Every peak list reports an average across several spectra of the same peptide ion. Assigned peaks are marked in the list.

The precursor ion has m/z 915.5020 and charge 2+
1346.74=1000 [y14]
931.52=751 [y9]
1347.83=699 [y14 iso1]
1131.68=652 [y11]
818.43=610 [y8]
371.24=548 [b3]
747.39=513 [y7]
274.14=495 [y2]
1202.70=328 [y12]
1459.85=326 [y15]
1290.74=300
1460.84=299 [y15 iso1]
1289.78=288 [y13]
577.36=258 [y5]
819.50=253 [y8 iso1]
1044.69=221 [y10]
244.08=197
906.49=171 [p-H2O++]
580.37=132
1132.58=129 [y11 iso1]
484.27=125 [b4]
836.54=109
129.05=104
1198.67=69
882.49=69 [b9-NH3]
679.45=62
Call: IEQLGSASLLAGLTSDVR
Estimated confidence: very high, 99%
Other possibilities: n/a
Modified residues: none | Formula: C78H136N22O28 | Intensity explained: 89% | Bonds covered: 11 of 17 | Protein match: ABC transporter ATP-binding/permease protein YojI (yojI, P33941) | Residues: 99-116

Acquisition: The biological source of the sample is Escherichia coli. The peptide ions were fragmented by HCD. Fragment tolerance: 0.5 m/z.